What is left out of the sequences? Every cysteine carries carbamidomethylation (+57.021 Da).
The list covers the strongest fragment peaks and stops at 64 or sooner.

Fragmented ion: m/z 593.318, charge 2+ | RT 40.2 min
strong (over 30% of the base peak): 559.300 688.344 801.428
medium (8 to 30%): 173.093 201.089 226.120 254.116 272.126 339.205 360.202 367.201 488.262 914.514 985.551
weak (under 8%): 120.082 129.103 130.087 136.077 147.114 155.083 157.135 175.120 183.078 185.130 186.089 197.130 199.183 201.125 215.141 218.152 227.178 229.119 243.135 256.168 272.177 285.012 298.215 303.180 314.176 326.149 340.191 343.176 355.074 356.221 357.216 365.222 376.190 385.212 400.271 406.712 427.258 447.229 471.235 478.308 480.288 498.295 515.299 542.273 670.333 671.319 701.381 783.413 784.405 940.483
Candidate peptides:
1. EAAILEAQGQR, 99%
Chemical formula: C49H84N16O18
Calculated mass: 1184.6149 Da
Bonds covered: 9 of 10
Peaks accounted for: 175.120 -> y1; 303.180 -> y2; 360.202 -> y3; 488.262 -> y4; 559.300 -> y5; 688.344 -> y6; 801.428 -> y7; 914.514 -> y8; 985.551 -> y9; 201.089 -> b2; 272.126 -> b3; 385.212 -> b4; 498.295 -> b5; 343.176 -> y3-17; 471.235 -> y4-17; 542.273 -> y5-17; 670.333 -> y6-18; 671.319 -> y6-17; 783.413 -> y7-18; 784.405 -> y7-17; 183.078 -> b2-18; 254.116 -> b3-18; 367.201 -> b4-18; 480.288 -> b5-18; 173.093 -> a2; 357.216 -> a4; 157.135 -> int(AI-28); 185.130 -> int(AI); 186.089 -> int(QG); 199.183 -> int(IL-28); 215.141 -> int(LE-28); 227.178 -> int(IL); 243.135 -> int(LE); 256.168 -> int(AAI); 298.215 -> int(AIL); 314.176 -> int(LEA); 356.221 -> int(ILE); 427.258 -> int(AILE)

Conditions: enzyme=trypsin. How were the spectra acquired? On Orbitrap Fusion Lumos, using HCD.